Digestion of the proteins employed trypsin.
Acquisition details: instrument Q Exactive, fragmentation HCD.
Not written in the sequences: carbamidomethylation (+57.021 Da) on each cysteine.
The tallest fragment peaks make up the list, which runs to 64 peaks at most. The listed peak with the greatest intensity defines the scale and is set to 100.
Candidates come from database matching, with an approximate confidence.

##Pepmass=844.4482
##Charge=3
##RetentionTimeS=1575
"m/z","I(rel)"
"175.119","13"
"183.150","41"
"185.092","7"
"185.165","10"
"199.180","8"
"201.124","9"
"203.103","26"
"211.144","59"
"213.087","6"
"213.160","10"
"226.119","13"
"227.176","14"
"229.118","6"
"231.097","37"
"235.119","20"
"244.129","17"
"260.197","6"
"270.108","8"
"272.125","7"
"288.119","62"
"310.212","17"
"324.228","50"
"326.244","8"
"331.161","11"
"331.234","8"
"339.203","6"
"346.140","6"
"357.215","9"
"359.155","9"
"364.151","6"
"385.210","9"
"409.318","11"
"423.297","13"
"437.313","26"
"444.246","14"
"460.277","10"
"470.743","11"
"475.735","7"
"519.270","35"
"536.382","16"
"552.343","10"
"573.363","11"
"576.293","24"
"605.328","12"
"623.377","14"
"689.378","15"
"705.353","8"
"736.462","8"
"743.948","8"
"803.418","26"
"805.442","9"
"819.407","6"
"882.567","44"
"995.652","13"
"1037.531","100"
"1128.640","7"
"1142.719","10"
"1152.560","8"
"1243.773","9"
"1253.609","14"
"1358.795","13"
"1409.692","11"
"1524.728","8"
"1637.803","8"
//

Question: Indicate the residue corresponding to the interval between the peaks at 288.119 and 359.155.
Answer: A residue mass of 71.037, that of alanine (A), matches the observed gap of 71.036.

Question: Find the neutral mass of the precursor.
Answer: It is 2530.323 Da, since (m/z − 1.00728) × 3 gives that value.

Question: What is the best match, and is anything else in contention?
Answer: TEGAPLLLVLDGVTDPHNLGACLR (99%)

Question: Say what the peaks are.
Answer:
- y1, 175.119
- PL-CO internal, 183.150
- LV-CO internal, 185.165
- LL-CO internal, 199.180
- VT internal, 201.124
- a2, 203.103
- PL internal, 211.144
- b2-H2O, 213.087
- LV internal, 213.160
- GAP internal, 226.119
- LL internal, 227.176
- LD internal, 229.118
- b2, 231.097
- PH internal, 235.119
- b3-H2O, 270.108
- DGV internal, 272.125
- b3, 288.119
- PLL internal, 324.228
- LLV internal, 326.244
- a4, 331.161
- GAPL internal, 339.203
- b4, 359.155
- VLDG internal, 385.210
- PLLL internal, 437.313
- y8^2+, 470.743
- y4, 519.270
- PLLLV internal, 536.382
- y5, 576.293
- y6, 689.378
- y13^2+, 705.353
- y7, 803.418
- y15^2+, 819.407
- y9, 1037.531
- y10, 1152.560
- y11, 1253.609
- y13, 1409.692
- y14, 1524.728
- y15, 1637.803